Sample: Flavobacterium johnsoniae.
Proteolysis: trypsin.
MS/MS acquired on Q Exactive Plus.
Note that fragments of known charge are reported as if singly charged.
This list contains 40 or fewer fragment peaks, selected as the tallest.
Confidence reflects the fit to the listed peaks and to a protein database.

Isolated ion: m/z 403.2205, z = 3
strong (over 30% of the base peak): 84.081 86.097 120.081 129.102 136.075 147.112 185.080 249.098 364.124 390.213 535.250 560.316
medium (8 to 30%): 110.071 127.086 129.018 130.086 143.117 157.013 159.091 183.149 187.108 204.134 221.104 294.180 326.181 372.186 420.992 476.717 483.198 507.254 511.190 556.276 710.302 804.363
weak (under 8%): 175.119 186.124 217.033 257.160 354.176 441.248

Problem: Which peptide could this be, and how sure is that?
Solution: KGADYIAVWGK - 99%

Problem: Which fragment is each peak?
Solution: 86.097 (imm L/I), 84.081 (imm K-NH3), 535.250 (b5+), 390.213 (y3+), 129.102 (y1-H2O+), 560.316 (y5+), 136.075 (imm Y), 147.112 (y1+), 120.081 (b3-H2O++), 130.086 (y1-NH3+), 204.134 (y2+), 372.186 (b4+), 159.091 (imm W), 187.108 (y2-NH3+), 507.254 (a5+), 354.176 (b4-H2O+), 257.160 (b3+), 186.124 (b2+)

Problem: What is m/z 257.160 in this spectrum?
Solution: Assignment for m/z 257.160: b3+, i.e. the first 3 residues (KGA), charge 1+.

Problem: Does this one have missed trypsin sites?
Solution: After K1; 1 in total.

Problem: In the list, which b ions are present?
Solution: b2, b3, b4 and b5.